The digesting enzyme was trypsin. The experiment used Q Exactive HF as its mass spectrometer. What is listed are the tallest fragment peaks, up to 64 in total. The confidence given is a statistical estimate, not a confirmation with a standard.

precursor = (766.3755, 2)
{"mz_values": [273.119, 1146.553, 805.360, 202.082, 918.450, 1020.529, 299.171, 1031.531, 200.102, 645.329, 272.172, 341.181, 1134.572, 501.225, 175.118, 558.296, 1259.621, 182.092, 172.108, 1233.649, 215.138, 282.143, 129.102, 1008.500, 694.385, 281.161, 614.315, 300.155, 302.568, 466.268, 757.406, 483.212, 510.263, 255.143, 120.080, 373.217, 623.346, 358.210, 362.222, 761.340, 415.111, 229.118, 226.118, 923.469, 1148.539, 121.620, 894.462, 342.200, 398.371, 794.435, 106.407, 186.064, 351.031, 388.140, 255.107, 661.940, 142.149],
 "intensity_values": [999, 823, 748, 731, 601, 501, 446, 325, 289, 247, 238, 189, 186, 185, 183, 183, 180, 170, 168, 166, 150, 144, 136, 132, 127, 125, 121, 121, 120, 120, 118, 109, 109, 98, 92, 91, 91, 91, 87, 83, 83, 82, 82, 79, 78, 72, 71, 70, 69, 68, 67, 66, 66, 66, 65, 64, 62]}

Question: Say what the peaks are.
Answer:
175.12: y1
272.17: y2
373.22: y3
558.30: y5
645.33: y6
805.36: y7
918.45: y8
1031.53: y9
1146.55: y10
1259.62: y11
202.08: b2
273.12: b3
501.23: b5
614.32: b6
255.14: y2-NH3
255.11: b3-H2O
483.21: b5-H2O
229.12: ID internal
299.17: NAI internal
300.16: AID internal
342.20: IDL internal

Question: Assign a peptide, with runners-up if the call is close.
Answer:
- SNAIDLLC[Carbamidomethyl]SGQTPR | 90%

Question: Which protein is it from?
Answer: MGS-like domain-containing protein (ASPBRDRAFT_44222, A0A1L9UI06), residues 490 to 503.

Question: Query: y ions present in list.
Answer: y1, y2, y3, y5, y6, y7, y8, y9, y10 and y11.